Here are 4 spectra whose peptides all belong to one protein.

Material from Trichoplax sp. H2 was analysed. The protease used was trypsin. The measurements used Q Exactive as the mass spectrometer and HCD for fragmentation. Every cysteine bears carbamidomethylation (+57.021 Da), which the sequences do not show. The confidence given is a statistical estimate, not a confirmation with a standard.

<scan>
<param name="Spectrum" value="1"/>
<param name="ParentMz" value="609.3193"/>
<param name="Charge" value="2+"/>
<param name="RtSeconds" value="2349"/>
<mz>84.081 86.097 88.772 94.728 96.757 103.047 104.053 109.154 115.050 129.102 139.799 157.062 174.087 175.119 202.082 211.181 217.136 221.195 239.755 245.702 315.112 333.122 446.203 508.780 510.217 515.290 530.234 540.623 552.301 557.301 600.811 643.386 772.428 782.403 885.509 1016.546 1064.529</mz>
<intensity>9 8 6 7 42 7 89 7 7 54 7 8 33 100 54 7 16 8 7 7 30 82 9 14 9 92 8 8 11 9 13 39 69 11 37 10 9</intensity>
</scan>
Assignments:
84.081	Imm-K-NH3
86.097	Imm-L/I
104.053	Imm-M
174.087	a2
175.119	y1
202.082	b2
315.112	b3-H2O
333.122	b3
446.203	b4
508.780	y8^2
515.290	y4
552.301	y9^2
600.811	p-NH3^2
643.386	y5
772.428	y6
885.509	y7
1016.546	y8
Candidates, best first:
1) NSMLEKPKDR - confident, 99%

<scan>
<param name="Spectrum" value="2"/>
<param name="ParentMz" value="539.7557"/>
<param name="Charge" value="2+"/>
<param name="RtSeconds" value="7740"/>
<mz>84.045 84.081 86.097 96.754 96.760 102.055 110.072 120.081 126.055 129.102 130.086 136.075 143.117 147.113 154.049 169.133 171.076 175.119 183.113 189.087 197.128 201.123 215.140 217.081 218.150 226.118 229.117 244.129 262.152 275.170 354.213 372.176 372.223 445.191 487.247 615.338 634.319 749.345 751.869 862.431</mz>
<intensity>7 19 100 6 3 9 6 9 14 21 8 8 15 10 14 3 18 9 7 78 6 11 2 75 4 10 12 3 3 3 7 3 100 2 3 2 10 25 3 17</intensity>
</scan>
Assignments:
84.045	Imm-E-H2O
84.081	Imm-K-NH3
86.097	Imm-L/I
102.055	Imm-E
120.081	Imm-F
129.102	y1-H2O
130.086	y1-NH3
147.113	y1
189.087	a2
201.123	y2-NH3
217.081	b2
218.150	y2
226.118	internal-PGA
229.117	internal-ID
244.129	y5^2
275.170	y3
354.213	y4-H2O
372.223	y4
445.191	b4
487.247	y5
634.319	y6
749.345	y7
862.431	y8
Candidates, best first:
1) SEIDFDPGAK - confident, 99%

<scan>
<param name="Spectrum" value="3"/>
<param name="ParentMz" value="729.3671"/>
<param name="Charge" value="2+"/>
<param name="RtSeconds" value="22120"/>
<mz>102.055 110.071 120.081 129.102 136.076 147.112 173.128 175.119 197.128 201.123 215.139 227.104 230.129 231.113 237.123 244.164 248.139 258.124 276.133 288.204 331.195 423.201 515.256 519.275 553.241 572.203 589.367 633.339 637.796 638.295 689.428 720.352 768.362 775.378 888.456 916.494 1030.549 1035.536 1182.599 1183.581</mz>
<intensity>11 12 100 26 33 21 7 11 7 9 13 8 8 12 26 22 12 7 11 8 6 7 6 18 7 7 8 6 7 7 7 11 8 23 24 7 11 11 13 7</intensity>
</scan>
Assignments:
120.081	Imm-F
129.102	y1-H2O
147.112	y1
197.128	internal-LT-H2O
215.139	internal-LT
244.164	y2
248.139	a2
258.124	b2-H2O
276.133	b2
331.195	y3
423.201	b3
553.241	b4-NH3
775.378	y7
888.456	y8
1035.536	y9
1182.599	y10
Candidates, best first:
1) QFFFLTLDDSPK - confident, 99%

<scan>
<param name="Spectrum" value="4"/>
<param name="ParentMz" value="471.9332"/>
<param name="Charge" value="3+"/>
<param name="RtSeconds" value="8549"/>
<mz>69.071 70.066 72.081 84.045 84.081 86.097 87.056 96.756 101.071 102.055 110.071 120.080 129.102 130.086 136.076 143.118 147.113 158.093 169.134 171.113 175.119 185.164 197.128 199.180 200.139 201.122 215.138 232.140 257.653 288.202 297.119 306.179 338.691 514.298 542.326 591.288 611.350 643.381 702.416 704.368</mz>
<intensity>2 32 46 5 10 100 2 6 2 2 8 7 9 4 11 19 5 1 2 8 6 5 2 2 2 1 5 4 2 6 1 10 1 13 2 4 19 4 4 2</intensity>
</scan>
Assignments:
70.066	Imm-P
72.081	Imm-V
84.045	Imm-E-H2O
84.081	Imm-K-NH3
86.097	Imm-L/I
87.056	a1
101.071	Imm-Q
102.055	Imm-E
136.076	Imm-Y
143.118	internal-GI-CO
158.093	y1-NH3
169.134	internal-VP-CO
171.113	internal-GI
175.119	y1
197.128	internal-VP
257.653	y4^2
288.202	y2
306.179	y5^2
514.298	y4
591.288	b5
611.350	y5
704.368	b6
Candidates, best first:
1) NKYQGIVPPELR - confident, 99%

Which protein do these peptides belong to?
Angiotensin-converting enzyme (TRIADDRAFT_37492, B3RUA8, Trichoplax adhaerens).

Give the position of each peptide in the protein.
QFFFLTLDDSPK (8-19), NKYQGIVPPELR (382-393), SEIDFDPGAK (394-403), NSMLEKPKDR (812-821).

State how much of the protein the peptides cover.
4% (44 of 1127 residues).